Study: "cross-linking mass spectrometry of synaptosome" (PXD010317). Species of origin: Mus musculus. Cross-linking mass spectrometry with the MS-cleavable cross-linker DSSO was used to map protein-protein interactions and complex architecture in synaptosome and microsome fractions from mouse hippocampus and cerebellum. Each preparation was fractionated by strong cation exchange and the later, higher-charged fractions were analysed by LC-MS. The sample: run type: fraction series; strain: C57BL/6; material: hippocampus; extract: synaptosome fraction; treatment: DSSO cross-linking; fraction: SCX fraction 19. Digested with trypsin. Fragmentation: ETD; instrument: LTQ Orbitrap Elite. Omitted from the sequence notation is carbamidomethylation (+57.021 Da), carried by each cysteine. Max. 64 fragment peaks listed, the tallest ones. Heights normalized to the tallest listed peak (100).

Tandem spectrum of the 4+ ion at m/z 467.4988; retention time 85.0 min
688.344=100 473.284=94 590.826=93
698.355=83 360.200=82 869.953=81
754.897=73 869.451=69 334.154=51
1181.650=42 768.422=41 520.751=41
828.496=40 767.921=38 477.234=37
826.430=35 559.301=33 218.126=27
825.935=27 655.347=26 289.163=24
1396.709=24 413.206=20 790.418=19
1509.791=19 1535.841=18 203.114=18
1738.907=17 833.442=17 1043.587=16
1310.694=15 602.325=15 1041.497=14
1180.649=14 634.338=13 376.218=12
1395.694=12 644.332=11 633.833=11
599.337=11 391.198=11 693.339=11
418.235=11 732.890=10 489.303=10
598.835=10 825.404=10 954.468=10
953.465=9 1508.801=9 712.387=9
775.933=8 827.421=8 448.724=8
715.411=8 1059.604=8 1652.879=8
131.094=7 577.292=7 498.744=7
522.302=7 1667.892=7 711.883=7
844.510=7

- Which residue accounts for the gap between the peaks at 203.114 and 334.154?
  The spacing of 131.040 matches methionine (M), whose residue mass is 131.040.

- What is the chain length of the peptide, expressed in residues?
  18 residues in total.

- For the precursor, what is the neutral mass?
  In daltons, 1865.966, from (m/z − 1.00728) × 4.

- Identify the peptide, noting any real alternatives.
  QGMKPEHAGSLIELAASK [confident]

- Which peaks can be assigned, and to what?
  688.344 c6; 473.284 z5; 590.826 z12 2+; 698.355 c13 2+; 360.200 z4; 869.953 c17 2+ isotope; 754.897 c14 2+; 869.451 c17 2+; 334.154 c3; 1181.650 z12+H; 768.422 z15 2+ isotope; 520.751 c10 2+; 828.496 z8; 767.921 z15 2+; 477.234 c9 2+; 826.430 c16 2+ isotope; 559.301 c5; 218.126 z2; 825.935 c16 2+; 655.347 z13 2+; 289.163 z3; 413.206 c7 2+; 790.418 c15 2+; 1535.841 z15+H; 203.114 c2; 1738.907 y17; 833.442 z16 2+; 1043.587 z11; 1310.694 z13+H; 602.325 z6; 1180.649 z12; 634.338 c12 2+ isotope; 376.218 y4; 1395.694 c13; 633.833 c12 2+; 489.303 y5; 825.404 c7; 954.468 c9 isotope; 953.465 c9; 1508.801 c14; 448.724 c8 2+; 715.411 z7; 1059.604 y11; 131.094 z1; 577.292 c11 2+; 844.510 y8

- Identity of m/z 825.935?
  m/z 825.935 is identified as c16 2+, representing the first 16 residues (QGMKPEHAGSLIELAA), charge 2+.

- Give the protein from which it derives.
  E3 ubiquitin-protein ligase UBR4 (Ubr4, A2AN08), residues 1061 to 1078.